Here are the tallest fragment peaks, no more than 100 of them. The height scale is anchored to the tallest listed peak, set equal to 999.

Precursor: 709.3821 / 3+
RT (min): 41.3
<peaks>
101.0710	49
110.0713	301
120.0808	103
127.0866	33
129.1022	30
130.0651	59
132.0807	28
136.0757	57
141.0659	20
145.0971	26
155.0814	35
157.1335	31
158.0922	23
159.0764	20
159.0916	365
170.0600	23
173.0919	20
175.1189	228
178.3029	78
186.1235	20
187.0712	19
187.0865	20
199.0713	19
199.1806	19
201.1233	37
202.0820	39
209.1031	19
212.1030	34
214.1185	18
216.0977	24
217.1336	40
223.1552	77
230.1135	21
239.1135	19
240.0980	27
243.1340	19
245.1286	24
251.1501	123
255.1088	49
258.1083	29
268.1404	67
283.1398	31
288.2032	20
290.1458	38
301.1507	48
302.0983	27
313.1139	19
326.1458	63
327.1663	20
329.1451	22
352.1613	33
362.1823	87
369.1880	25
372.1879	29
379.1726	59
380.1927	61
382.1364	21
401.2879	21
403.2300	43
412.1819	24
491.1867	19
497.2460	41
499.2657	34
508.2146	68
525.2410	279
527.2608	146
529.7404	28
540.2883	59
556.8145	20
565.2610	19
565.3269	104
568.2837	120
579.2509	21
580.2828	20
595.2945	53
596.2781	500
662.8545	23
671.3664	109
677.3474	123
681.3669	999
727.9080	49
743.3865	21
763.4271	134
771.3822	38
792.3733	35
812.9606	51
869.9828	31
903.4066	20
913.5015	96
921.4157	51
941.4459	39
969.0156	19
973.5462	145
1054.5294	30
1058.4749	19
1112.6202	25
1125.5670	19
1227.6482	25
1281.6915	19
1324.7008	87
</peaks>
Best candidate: ATQSNVAIPDRPAFQELIR (confidence 99%)
Modifications: none; Formula: C93H152N28O29; Calculated mass: 2125.1280 Da; Precursor error: -1.7 ppm; Backbone bonds with an ion: 13 of 18; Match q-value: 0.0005; Order not fixed by the main ion series: A1-T2, P9-D10, P12-A13, F14-E16
Annotated peaks:
101.0710  immonium Q
120.0808  immonium F
145.0971  a2
155.0814  b2-H2O
158.0922  y1-NH3
173.0919  b2
175.1189  y1
283.1398  b3-H2O
288.2032  y2
301.1507  b3
369.1880  internal-PDR
372.1879  internal-SNVA
401.2879  y3
403.2300  y6(2+)
556.8145  y9-NH3(2+)
565.3269  y9(2+)
662.8545  y11-NH3(2+)
671.3664  y11(2+)
727.9080  y12(2+)
763.4271  y13(2+)
812.9606  y14(2+)
869.9828  y15(2+)
913.5015  y16(2+)
969.0156  y17-NH3(2+)
973.5462  y8
1112.6202  y9-NH3
1227.6482  y10-NH3
1324.7008  y11-NH3

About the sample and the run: Sample: Scylla paramamosain. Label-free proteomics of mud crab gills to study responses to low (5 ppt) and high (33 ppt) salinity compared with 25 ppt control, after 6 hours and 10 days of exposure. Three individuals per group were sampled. The protease used was trypsin. Tandem mass spectra were obtained on Orbitrap Fusion Lumos by means of HCD fragmentation.